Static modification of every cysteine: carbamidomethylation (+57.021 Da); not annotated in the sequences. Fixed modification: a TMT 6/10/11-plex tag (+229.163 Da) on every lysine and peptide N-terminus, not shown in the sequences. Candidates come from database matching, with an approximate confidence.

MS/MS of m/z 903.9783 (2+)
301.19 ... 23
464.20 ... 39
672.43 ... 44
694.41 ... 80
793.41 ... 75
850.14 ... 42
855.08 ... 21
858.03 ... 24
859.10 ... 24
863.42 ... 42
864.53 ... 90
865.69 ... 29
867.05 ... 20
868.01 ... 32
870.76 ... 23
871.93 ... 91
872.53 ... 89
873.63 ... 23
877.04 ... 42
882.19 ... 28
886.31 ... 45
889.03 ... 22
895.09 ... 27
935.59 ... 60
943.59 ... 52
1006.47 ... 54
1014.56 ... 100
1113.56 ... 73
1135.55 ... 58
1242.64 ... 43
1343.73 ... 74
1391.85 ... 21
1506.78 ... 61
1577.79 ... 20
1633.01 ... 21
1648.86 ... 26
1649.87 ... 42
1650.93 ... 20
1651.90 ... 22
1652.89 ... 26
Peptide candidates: {"AYTEVAAAEQQQLR": 0.99}
Elemental formula: C75[13C]4H128N21[15N]O26
Matched intensity: 65%
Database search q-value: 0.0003
Source protein: Envoplakin (Evpl, Q9D952)
Protein positions: 863-876
Protein's organism: Mus musculus
Measured neutral mass: 1805.942 Da
Order not shown by the fragments: Q12-L13
Peaks accounted for:
301.19 ... 23 b1
464.20 ... 39 b2
672.43 ... 44 y5
694.41 ... 80 b4
793.41 ... 75 b5
850.14 ... 42 unassigned
855.08 ... 21 unassigned
858.03 ... 24 unassigned
859.10 ... 24 unassigned
863.42 ... 42 unassigned
864.53 ... 90 b6
865.69 ... 29 b6 13C
867.05 ... 20 unassigned
868.01 ... 32 unassigned
870.76 ... 23 unassigned
871.93 ... 91 unassigned
872.53 ... 89 y7
873.63 ... 23 y7 13C
877.04 ... 42 unassigned
882.19 ... 28 unassigned
886.31 ... 45 unassigned
889.03 ... 22 unassigned
895.09 ... 27 precursor-H2O^2+
935.59 ... 60 b7
943.59 ... 52 y8
1006.47 ... 54 b8
1014.56 ... 100 y9
1113.56 ... 73 y10
1135.55 ... 58 b9
1242.64 ... 43 y11
1343.73 ... 74 y12
1391.85 ... 21 b11
1506.78 ... 61 y13
1577.79 ... 20 unassigned
1633.01 ... 21 b13
1648.86 ... 26 unassigned
1649.87 ... 42 unassigned
1650.93 ... 20 unassigned
1651.90 ... 22 unassigned
1652.89 ... 26 unassigned

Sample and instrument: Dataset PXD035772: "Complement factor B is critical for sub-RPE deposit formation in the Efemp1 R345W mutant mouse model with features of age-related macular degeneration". Taxon: Mus musculus. The sample was digested using trypsin. MS2 spectra: CID, acquired on Orbitrap Fusion Lumos. Fragments were measured at unit resolution, so match them within 0.5 m/z.